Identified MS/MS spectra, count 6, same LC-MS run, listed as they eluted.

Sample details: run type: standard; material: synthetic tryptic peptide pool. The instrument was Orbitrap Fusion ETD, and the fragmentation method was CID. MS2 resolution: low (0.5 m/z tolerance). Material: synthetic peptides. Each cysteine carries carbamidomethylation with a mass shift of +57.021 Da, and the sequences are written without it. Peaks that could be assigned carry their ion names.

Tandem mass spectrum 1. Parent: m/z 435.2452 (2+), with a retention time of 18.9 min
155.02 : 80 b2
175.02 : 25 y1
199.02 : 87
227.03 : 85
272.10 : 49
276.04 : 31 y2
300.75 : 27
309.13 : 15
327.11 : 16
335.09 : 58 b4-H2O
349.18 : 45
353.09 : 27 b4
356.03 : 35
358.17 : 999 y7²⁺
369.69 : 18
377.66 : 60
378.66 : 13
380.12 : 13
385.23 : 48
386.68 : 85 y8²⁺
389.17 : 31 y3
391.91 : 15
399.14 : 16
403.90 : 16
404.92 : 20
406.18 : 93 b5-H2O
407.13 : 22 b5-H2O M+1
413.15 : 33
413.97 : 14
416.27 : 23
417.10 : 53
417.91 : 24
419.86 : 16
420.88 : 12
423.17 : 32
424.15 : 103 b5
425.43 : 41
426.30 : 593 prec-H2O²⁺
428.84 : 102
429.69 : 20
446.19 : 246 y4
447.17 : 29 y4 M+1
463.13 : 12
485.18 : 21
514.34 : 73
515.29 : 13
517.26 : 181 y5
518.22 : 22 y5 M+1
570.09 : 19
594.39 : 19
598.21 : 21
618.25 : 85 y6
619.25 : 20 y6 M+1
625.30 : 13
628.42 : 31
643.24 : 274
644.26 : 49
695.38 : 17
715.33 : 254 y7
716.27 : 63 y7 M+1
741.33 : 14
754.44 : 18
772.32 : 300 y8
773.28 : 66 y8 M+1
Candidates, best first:
1) PGPTAGLTR, 99%
Modifications: none; Formula: C37H64N12O12; Error: -0.9 ppm; Share of listed intensity explained: 69%; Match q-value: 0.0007; Observed mass: 868.476 Da; Specificity: one end was not made by the enzyme

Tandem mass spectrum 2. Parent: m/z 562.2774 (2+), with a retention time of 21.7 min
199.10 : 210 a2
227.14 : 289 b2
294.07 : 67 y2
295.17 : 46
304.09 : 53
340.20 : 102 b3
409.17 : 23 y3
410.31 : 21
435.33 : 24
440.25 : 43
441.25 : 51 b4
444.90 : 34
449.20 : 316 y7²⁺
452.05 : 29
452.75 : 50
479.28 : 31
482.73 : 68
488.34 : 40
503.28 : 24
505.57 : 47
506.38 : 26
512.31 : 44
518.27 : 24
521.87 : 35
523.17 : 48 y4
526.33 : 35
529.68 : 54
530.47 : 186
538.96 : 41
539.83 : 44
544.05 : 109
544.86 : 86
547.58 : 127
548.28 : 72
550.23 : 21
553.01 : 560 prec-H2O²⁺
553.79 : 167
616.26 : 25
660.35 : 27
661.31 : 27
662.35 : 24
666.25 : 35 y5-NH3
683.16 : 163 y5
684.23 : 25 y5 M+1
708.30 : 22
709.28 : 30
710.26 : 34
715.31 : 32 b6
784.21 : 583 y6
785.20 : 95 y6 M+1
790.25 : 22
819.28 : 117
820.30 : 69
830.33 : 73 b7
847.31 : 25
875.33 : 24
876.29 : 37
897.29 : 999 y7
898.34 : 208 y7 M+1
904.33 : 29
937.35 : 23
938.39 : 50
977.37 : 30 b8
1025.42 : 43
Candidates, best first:
1) IIITCNDM[Oxidation]K, 99%
Modifications: oxidation on M8; Formula: C46H82N12O16S2; Error: -1.0 ppm; Share of listed intensity explained: 64%; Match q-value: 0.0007; Observed mass: 1122.540 Da; Specificity: one end was not made by the enzyme

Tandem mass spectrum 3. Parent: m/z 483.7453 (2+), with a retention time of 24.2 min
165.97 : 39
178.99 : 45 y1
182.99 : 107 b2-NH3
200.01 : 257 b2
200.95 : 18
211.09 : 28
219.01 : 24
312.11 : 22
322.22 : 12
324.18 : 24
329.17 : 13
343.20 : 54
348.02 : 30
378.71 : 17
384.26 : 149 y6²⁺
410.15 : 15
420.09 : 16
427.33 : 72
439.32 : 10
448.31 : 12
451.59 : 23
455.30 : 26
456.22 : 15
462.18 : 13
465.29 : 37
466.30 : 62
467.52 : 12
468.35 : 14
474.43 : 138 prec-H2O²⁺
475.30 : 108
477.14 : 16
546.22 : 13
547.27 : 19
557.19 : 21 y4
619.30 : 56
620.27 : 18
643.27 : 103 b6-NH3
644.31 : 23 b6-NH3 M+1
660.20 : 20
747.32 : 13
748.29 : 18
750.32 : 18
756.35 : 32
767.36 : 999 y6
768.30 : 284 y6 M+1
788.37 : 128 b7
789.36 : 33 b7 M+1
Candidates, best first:
1) AQPLHLQC, 99%
Modifications: only the fixed ones; Formula: C41H67N13O12S; Error: +0.8 ppm; Share of listed intensity explained: 71%; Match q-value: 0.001; Observed mass: 965.476 Da; Specificity: one end was not made by the enzyme

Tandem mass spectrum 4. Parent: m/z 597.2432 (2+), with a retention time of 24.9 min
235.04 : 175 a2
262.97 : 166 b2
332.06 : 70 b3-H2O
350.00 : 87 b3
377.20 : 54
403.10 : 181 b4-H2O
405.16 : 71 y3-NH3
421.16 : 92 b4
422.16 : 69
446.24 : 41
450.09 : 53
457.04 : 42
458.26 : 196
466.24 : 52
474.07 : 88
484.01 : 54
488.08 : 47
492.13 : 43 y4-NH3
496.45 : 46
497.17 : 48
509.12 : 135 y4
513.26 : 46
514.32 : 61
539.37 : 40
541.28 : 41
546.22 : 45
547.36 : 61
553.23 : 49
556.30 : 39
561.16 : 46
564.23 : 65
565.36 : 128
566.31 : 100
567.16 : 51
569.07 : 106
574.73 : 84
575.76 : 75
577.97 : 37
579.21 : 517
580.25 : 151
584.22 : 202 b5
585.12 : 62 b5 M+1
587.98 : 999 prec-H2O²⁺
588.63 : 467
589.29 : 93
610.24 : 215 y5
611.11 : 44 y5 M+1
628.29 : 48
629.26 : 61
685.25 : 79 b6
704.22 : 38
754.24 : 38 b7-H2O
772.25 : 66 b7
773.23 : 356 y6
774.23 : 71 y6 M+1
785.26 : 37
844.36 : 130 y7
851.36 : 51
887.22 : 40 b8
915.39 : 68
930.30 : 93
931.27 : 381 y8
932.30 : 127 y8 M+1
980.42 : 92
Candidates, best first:
1) DFSAYTSN[Deamidated]CK, 99%
Modifications: deamidation on N8; Formula: C50H72N12O20S; Error: +1.0 ppm; Share of listed intensity explained: 52%; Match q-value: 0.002; Observed mass: 1192.472 Da

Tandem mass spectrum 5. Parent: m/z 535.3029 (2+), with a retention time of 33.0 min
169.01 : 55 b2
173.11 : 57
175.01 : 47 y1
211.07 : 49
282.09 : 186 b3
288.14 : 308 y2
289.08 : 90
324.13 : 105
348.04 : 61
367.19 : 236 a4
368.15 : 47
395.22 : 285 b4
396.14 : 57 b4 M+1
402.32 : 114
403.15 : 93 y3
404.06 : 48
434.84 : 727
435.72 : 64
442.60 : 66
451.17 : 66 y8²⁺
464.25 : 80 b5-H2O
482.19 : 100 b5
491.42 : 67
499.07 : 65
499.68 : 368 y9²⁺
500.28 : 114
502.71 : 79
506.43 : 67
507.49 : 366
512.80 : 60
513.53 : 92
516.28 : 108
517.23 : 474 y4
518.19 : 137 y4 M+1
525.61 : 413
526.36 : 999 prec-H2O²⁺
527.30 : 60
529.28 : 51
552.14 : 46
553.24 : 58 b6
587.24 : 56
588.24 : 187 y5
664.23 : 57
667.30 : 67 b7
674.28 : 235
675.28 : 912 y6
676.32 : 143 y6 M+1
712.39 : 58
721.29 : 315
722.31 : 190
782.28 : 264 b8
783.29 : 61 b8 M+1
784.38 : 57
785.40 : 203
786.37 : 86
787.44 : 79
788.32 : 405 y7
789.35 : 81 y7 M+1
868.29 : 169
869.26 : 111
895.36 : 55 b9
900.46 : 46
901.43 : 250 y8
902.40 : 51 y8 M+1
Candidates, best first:
1) APLLSANN[Deamidated]LR, 90%
2) APLLSAN[Deamidated]NLR, 10%
Positional isomers that this scan does not fully resolve.
Modifications: deamidation on N8; Formula: C46H80N14O15; Error: -1.4 ppm; Share of listed intensity explained: 56%; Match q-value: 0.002; Observed mass: 1068.591 Da

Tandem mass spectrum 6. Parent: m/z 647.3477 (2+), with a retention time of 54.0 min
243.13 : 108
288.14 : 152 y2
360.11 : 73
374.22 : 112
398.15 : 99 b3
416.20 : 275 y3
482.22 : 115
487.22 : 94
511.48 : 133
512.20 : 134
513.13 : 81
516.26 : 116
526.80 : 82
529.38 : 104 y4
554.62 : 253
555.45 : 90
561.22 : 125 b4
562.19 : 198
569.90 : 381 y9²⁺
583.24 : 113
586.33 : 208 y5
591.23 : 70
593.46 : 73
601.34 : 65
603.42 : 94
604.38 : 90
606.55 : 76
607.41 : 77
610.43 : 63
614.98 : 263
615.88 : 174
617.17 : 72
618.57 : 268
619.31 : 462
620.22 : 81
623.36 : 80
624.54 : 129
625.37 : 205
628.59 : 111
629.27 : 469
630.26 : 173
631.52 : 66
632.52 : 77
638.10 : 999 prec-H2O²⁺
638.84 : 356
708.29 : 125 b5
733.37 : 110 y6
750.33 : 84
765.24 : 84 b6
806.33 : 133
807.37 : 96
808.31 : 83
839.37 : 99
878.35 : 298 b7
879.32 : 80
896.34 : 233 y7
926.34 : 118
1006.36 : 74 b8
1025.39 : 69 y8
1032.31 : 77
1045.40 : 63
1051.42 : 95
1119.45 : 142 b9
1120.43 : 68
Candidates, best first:
1) [Acetyl]-LLEYM[Oxidation]GLQLR, 90%
Modifications: acetylation on the N-terminus and oxidation on M5; Formula: C58H96N14O17S; Error: +0.8 ppm; Share of listed intensity explained: 36%; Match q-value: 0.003; Observed mass: 1292.681 Da